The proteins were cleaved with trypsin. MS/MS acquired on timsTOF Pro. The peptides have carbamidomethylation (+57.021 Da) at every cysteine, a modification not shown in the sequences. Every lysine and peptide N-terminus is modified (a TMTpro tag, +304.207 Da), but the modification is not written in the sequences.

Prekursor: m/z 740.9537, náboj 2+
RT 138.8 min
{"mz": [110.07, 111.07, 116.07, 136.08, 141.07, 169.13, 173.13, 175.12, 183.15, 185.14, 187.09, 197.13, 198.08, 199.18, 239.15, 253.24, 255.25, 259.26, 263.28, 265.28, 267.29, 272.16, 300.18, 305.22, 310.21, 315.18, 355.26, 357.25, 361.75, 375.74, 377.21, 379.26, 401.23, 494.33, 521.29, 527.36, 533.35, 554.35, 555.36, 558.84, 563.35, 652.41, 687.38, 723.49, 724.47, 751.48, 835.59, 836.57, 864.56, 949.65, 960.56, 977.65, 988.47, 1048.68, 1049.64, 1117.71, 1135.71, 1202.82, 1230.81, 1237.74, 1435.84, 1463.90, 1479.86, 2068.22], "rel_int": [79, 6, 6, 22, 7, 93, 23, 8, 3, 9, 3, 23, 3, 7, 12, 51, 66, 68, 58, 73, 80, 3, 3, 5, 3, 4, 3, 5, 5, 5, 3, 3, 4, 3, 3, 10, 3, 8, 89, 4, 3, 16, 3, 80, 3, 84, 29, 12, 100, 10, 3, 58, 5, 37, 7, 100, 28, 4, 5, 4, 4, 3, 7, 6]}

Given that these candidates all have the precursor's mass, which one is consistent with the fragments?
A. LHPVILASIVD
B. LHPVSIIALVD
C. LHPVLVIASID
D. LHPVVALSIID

Choice A, LHPVILASIVD. Ion matches (b and y): 7 for A, 4 for B, 4 for C and 3 for D.

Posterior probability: 98%
Fragment ions:
* 110.07 = imm H
* 310.21 = internal PVI
* 494.33 = internal PVILA
* 527.36 = a2
* 555.36 = b2
* 652.41 = b3
* 723.49 = a4
* 751.48 = b4
* 836.57 = a5
* 864.56 = b5
* 949.65 = a6
* 977.65 = b6
* 1048.68 = b7
* 1117.71 = b8-18
* 1135.71 = b8
* 1230.81 = b9-18